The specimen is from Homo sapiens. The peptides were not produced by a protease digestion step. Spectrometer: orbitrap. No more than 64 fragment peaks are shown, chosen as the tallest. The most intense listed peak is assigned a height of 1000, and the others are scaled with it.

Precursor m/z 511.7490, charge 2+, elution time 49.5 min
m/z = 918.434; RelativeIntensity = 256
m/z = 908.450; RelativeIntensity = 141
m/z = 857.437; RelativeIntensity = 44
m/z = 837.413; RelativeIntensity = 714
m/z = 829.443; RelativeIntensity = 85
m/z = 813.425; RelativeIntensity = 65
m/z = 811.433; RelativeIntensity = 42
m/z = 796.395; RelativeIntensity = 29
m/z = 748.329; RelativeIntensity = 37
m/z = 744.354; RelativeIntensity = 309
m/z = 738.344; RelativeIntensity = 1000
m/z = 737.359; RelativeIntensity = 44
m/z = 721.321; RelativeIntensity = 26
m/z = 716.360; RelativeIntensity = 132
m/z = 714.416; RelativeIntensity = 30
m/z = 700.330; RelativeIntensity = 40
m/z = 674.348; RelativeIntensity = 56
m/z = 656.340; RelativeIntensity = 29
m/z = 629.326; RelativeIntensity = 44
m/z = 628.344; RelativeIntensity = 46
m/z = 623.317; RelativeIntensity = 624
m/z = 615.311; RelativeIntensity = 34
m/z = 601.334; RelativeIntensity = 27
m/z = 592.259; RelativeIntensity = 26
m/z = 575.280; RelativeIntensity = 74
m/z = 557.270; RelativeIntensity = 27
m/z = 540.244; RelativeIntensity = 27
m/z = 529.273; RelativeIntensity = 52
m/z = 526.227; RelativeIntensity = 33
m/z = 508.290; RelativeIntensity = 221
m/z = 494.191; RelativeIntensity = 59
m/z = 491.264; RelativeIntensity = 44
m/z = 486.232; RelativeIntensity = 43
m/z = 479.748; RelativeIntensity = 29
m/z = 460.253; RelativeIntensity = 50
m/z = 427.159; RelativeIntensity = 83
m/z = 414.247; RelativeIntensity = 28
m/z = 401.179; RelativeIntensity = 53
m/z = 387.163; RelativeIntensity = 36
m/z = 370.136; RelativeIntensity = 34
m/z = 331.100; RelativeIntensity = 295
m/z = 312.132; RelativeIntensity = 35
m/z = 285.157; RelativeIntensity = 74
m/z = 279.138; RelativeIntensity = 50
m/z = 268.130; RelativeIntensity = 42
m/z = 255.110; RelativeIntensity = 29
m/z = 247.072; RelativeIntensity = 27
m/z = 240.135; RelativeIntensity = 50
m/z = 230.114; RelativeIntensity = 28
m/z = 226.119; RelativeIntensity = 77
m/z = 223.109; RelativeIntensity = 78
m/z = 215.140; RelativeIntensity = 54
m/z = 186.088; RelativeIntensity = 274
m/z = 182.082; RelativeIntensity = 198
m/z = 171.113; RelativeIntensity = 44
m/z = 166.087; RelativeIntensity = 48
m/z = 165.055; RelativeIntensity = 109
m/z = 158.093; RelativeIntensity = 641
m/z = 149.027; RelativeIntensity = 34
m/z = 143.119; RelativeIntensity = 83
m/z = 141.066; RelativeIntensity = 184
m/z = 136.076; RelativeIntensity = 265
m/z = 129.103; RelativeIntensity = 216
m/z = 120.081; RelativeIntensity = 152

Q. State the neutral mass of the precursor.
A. It is 1021.483 Da, since (m/z − 1.00728) × 2 gives that value.

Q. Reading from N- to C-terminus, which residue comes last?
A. Tyrosine, i.e. Y.

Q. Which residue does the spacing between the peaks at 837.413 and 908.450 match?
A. The difference is 71.037, which corresponds to alanine (A), residue mass 71.037.

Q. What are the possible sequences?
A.
1. NAVDDRGLY - 99%

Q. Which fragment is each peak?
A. y6 = 738.344; y7 = 837.413; a2 = 158.093; y5 = 623.317; b2 = 186.088; imm(Y) = 136.076; y4 = 508.290; y1 = 182.082; y8 = 908.450; AV-CO internal = 143.119; b3 = 285.157; AV internal = 171.113; y4-NH3 = 491.264; VDDR internal = 486.232; b3-NH3 = 268.130; DDR internal = 387.163; y6-NH3 = 721.321

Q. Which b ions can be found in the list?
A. b2 and b3.

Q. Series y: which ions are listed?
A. y1, y4, y5, y6, y7 and y8.

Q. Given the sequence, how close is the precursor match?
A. Using the theoretical m/z of 511.7487, one obtains an error of +0.6 ppm.